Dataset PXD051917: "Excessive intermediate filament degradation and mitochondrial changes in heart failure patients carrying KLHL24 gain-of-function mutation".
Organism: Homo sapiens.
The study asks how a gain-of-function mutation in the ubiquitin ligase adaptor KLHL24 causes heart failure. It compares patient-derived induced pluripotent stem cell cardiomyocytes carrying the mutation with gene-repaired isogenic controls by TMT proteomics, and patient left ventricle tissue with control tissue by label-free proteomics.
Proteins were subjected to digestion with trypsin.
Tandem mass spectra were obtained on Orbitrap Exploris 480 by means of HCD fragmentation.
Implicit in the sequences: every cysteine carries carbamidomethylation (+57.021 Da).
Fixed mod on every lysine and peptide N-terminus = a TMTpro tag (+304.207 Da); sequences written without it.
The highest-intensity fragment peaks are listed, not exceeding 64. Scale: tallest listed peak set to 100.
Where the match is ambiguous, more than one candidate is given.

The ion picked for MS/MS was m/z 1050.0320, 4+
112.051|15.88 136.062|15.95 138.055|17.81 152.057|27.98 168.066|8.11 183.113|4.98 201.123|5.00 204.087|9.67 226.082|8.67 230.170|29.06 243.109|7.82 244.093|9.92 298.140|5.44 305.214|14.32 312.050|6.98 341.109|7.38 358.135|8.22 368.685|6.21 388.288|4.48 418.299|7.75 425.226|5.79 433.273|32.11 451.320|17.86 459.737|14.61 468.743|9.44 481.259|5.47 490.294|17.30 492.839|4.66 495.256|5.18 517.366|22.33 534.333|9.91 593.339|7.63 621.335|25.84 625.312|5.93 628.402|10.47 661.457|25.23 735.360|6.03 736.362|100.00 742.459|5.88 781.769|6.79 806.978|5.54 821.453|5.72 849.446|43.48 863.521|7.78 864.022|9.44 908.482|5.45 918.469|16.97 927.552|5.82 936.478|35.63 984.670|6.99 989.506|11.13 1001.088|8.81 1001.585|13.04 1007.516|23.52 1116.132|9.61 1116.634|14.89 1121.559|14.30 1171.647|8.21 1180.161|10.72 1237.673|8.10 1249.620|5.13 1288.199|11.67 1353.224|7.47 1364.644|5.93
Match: QGMDLSANQDEETDQETFQLEIDRDTKK
ID confidence: very high, 99%
Modifications: only the fixed ones
Precursor error: -0.3 ppm
Intensity explained: 65%
Backbone bonds with an ion: 22 of 27
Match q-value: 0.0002
Neutral mass: 4196.099 Da
Peak assignments:
183.113	internal LS-H2O
201.123	internal LS
243.109	internal NQ
244.093	internal QD
305.214	cleaved tag
358.135	internal NQD
433.273	b1
451.320	y1
490.294	b2
492.839	y3²⁺
593.339	a3
621.335	b3
628.402	y5²⁺
736.362	b4
742.459	y7²⁺
806.978	y8²⁺
821.453	a5
849.446	b5
863.521	y9²⁺
864.022	y9²⁺+i
908.482	a6
918.469	b6-H2O
927.552	y10²⁺
936.478	b6
984.670	y3
989.506	b7-H2O
1001.088	y11²⁺
1001.585	y11²⁺+i
1007.516	b7
1116.132	y13²⁺
1116.634	y13²⁺+i
1121.559	b8
1171.647	y14-NH3²⁺
1180.161	y14²⁺
1237.673	y15²⁺
1249.620	b9
1288.199	y16²⁺
1364.644	b10